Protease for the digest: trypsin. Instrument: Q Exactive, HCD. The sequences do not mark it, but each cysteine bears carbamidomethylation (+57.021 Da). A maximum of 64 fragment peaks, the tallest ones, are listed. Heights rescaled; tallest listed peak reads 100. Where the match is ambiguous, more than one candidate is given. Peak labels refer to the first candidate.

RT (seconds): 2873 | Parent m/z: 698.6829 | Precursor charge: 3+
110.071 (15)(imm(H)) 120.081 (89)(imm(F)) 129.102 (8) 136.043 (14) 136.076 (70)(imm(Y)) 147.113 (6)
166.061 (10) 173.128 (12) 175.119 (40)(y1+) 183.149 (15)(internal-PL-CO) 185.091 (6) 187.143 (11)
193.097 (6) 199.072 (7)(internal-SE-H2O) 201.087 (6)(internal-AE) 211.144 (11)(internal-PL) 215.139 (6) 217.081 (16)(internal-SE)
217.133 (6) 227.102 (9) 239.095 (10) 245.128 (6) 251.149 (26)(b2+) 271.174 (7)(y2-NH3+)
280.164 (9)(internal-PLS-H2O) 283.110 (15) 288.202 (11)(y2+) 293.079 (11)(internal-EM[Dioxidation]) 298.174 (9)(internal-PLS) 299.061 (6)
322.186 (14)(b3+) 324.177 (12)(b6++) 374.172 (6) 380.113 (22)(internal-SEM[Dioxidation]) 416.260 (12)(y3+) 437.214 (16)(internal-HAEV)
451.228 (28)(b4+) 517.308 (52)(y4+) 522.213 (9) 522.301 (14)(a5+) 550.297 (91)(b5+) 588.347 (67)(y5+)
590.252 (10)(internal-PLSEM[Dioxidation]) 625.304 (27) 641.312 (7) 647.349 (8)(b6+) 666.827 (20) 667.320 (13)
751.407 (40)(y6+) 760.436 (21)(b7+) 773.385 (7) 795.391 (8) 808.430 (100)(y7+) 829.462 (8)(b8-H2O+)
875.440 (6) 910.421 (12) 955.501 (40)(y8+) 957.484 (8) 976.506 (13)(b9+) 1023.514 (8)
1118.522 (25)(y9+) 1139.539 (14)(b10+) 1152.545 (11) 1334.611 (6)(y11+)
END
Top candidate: IHAEVPLSEM[Dioxidation]FGYATQLR - 0.90
Modified residues: dioxidation on M10; Formula: C93H144N24O29S; Measured neutral mass: 2093.027 Da; Order not fixed by the main ion series: I1-H2, S8-E9